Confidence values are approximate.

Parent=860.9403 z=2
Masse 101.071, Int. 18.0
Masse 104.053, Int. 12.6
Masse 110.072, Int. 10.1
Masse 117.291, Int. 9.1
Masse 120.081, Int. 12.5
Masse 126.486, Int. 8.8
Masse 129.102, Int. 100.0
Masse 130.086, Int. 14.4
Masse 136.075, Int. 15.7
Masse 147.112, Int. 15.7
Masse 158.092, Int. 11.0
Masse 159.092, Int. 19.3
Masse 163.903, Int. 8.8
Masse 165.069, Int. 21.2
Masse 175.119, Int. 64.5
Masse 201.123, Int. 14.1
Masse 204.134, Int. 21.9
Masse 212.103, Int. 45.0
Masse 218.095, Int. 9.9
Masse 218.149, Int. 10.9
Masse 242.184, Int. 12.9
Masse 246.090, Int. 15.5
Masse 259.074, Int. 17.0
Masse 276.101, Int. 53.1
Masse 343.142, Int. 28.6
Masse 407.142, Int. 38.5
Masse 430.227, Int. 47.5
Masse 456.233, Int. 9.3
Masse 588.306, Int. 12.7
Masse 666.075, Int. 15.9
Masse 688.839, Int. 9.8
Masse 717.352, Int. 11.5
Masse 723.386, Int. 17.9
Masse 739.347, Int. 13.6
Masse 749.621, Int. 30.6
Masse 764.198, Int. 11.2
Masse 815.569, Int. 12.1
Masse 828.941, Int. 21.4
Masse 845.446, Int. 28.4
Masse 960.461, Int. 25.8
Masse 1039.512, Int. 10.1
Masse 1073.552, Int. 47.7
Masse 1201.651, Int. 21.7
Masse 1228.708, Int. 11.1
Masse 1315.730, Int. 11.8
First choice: M[Oxidation]QMLKLDKENAIDR
Confidence: low, 50%
Close rivals: M[Oxidation]QMLKLDKENALDR [low, 50%]
Precursor neutral mass: 1719.866 Da
Annotated peaks (first sequence):
101.07 imm. Q
104.05 imm. M
158.09 y1-17
175.12 y1
212.10 b2-64
259.07 b2-17
276.10 b2
343.14 b3-64
407.14 b3
588.31 y5
717.35 y6
723.39 y12^2
828.94 prec-64^2
845.45 y7
1073.55 y9
1201.65 y10

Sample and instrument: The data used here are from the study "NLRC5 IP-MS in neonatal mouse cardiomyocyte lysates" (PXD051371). Sampled organism(s): Mus musculus. Digested with trypsin. Note that the data were acquired on Q Exactive HF with HCD fragmentation.